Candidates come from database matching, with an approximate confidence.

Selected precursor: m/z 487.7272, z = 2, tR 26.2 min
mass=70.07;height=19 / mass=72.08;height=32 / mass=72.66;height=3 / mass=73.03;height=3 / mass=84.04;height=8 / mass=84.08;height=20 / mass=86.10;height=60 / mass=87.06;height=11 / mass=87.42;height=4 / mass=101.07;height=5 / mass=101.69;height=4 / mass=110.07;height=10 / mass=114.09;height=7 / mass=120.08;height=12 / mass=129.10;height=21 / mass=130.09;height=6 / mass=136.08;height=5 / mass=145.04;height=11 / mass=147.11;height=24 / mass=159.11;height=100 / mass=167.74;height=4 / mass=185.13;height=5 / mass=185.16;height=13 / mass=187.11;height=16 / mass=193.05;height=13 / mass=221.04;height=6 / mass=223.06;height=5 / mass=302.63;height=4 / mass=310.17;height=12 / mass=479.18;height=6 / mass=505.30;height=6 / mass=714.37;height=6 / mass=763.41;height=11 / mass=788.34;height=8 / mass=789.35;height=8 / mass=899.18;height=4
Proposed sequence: SVDDFTYK
Conf.: 0.90
Theoretical neutral mass: 973.4393 Da
Precursor mass error: +0.6 ppm
Explained intensity: 53%
Species: Diaphorina citri
Order not shown by the fragments: S1-V2, D3-T6
Fragment matches:
72.08: imm. V
84.08: imm. K-NH3
120.08: imm. F
129.10: y1-H2O
130.09: y1-NH3
136.08: imm. Y
147.11: y1
159.11: a2
187.11: b2
310.17: y2
479.18: int DDFT
788.34: y6

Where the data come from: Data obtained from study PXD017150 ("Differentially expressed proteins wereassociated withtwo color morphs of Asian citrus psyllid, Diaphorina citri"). Origin (species): Diaphorina citri. The proteins had been digested by trypsin. Run on Q Exactive.